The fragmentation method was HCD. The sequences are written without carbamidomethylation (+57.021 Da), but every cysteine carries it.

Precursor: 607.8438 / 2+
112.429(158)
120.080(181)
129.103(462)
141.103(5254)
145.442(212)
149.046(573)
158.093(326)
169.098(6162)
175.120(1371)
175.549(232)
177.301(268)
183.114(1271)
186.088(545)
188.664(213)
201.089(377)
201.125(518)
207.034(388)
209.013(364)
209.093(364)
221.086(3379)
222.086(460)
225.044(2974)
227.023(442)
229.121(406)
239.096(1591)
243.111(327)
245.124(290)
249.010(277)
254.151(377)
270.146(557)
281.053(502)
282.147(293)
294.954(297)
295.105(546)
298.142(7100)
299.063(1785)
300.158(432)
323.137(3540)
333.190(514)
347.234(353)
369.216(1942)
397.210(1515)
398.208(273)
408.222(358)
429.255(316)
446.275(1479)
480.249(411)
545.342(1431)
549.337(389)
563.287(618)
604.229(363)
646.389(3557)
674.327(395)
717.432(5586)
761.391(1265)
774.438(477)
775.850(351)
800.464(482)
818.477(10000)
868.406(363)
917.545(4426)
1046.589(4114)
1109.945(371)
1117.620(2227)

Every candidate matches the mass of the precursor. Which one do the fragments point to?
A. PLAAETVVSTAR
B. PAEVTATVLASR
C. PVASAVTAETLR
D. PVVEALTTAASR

B fits best. Compare the matched b and y ions: 2 for A, 13 for B, 2 for C and 3 for D.

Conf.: almost certain
Peak identities:
- y1, 175.120
- y3, 333.190
- y4, 446.275
- y5, 545.342
- y6, 646.389
- y7, 717.432
- y8, 818.477
- y9, 917.545
- y10, 1046.589
- y11, 1117.620
- b2, 169.098
- b3, 298.142
- b4, 397.210
- y1-NH3, 158.093
- y2-NH3, 245.124
- y8-H2O, 800.464
- b5-H2O, 480.249
- a2, 141.103
- a3, 270.146
- a4, 369.216
- VT-H2O internal, 183.114
- AE internal, 201.089
- VT internal, 201.125
- EV internal, 229.121
- AEV-H2O internal, 282.147
- AEV internal, 300.158